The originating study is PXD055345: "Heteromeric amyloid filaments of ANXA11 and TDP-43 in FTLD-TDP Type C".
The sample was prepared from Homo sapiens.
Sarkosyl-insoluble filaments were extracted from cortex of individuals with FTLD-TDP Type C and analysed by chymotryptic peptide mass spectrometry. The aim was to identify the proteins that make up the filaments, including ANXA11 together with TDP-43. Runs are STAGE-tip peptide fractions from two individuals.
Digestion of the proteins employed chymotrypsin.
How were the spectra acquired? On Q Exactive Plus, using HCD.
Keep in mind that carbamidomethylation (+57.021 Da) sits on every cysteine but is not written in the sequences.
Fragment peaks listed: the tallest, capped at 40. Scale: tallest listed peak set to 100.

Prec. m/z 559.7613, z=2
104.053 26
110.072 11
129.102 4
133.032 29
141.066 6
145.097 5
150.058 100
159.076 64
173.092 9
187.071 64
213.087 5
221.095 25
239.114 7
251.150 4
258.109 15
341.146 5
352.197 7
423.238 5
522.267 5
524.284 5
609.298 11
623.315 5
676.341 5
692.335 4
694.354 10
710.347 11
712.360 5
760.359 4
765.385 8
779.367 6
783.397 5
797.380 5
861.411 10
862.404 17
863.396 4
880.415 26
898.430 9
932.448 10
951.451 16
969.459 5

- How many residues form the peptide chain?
  The peptide is 11 residues long.

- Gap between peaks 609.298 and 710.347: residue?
  A residue mass of 101.048, that of threonine (T), matches the observed gap of 101.049.

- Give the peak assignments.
  150.058 -> y1 +M; 221.095 -> y2 +A; 760.359 -> y7; 861.411 -> y8 +T; 932.448 -> y9 +A; 187.071 -> b2 +DA; 258.109 -> b3 +A; 609.298 -> b6 +TLH; 710.347 -> b7 +T; 797.380 -> b8 +S; 898.430 -> b9 +T; 969.459 -> b10 +A; 341.146 -> b4-H2O; 692.335 -> b7-H2O; 779.367 -> b8-H2O; 880.415 -> b9-H2O; 951.451 -> b10-H2O; 159.076 -> a2; 145.097 -> internal AT-CO; 173.092 -> internal AT; 239.114 -> internal HT; 251.150 -> internal LH; 352.197 -> internal TLH; 423.238 -> internal ATLH; 104.053 -> imm(M); 110.072 -> imm(H)

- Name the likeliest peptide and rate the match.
  DAATLHTSTAM
Match confidence: 0.99

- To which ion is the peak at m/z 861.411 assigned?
  Assignment for m/z 861.411: y8, i.e. the last 8 residues (TLHTSTAM), charge 1+.

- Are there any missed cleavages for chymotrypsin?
  It contains 1, located after L5.